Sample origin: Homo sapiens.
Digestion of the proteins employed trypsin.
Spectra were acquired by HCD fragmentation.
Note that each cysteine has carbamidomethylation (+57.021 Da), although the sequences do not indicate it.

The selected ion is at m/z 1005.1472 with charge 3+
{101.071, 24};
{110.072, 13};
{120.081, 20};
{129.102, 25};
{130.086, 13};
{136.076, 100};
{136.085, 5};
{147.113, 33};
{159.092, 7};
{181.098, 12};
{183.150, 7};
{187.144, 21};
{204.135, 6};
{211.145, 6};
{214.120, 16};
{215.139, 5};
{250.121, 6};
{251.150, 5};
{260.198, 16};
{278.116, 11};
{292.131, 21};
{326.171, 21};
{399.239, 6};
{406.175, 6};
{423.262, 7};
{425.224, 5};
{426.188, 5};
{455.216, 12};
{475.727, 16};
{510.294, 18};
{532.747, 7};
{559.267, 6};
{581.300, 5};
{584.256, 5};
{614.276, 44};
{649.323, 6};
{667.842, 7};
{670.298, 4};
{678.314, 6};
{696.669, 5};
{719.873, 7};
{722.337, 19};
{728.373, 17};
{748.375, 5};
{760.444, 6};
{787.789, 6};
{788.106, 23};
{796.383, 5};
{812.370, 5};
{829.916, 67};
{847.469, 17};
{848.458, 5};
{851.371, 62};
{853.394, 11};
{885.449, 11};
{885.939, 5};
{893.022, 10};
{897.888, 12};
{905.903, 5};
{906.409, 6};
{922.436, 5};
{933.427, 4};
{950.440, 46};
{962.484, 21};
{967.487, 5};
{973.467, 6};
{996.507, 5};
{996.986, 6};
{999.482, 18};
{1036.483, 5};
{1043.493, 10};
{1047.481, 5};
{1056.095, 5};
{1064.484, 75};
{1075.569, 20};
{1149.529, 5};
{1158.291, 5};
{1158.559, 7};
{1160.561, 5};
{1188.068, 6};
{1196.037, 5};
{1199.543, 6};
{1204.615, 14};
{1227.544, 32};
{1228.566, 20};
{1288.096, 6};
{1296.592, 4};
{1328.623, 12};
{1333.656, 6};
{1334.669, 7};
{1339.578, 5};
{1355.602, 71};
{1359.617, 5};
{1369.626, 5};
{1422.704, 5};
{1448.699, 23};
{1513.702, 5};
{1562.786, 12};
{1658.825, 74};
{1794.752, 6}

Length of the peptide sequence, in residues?
It has 24 residues.

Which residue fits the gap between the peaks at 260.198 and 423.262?
Here the gap is 163.064, a match for tyrosine (Y) with its residue mass of 163.063.

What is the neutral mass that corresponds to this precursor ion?
Applying (m/z − 1.00728) × 3 yields 3012.420 Da.

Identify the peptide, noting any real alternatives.
1. RIECYEVNYQPLDEELDSHLSYIK (99%)

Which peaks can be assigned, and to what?
147.113 y1 | 260.198 y2 | 423.262 y3 | 510.294 y4 | 760.444 y6 | 847.469 y7 | 962.484 y8 | 1075.569 y9 | 1204.615 y10 | 1333.656 y11 | 1448.699 y12 | 1658.825 y14 | 829.916 y14(2+) | 399.239 b3 | 559.267 b4 | 722.337 b5 | 851.371 b6 | 426.188 b6(2+) | 950.440 b7 | 475.727 b7(2+) | 1064.484 b8 | 532.747 b8(2+) | 1227.544 b9 | 614.276 b9(2+) | 1355.602 b10 | 678.314 b10(2+) | 1196.037 b19(2+) | 129.102 y1-H2O | 130.086 y1-NH3 | 885.449 y15-NH3(2+) | 933.427 b7-NH3 | 1036.483 a8 | 999.482 prec-NH3(3+) | 183.150 int PL-CO | 211.145 int PL | 214.120 int VN | 250.121 int NY-CO | 251.150 int HL | 278.116 int NY | 292.131 int YQ | 326.171 int PLD | 406.175 int NYQ | 455.216 int PLDE | 584.256 int PLDEE | 101.071 imm(Q) | 110.072 imm(H) | 136.076 imm(Y) | 1334.669 y11 iso1

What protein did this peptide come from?
6-phosphofructo-2-kinase/fructose-2,6-bisphosphatase 1 (PFKFB1, P16118), residues 196 to 219.

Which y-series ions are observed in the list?
y1, y2, y3, y4, y6, y7, y8, y9, y10, y11, y12 and y14.

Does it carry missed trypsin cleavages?
Missed sites: 1, after R1.